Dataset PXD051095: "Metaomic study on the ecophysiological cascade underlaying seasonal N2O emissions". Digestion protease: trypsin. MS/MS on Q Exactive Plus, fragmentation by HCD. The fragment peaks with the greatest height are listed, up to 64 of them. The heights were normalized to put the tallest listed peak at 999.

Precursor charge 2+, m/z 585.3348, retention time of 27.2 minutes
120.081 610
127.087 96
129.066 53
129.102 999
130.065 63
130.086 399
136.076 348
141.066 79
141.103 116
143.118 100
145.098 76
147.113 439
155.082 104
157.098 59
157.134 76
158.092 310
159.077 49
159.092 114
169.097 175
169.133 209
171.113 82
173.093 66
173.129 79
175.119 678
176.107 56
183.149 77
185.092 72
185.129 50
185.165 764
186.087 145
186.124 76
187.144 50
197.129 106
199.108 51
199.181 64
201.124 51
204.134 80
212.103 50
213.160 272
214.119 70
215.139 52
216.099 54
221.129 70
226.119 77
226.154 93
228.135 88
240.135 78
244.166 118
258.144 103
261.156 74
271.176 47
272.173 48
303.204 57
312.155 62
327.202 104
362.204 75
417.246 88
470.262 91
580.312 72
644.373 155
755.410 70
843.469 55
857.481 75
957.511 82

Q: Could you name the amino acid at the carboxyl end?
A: Lysine [K].

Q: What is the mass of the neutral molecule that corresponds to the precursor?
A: 1168.655 Da, where the mass equals 2 times (m/z − 1.00728).

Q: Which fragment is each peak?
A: 129.102 is y1-H2O | 185.165 is a2 | 147.113 is y1 | 130.086 is y1-NH3 | 213.160 is b2 | 644.373 is y7 | 327.202 is b3 | 417.246 is y4 | 228.135 is GGI internal | 957.511 is y10 | 755.410 is y8-NH3 | 303.204 is y3 | 843.469 is y9

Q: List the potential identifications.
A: LVNAQGGINGVK
Chance of being right: 99%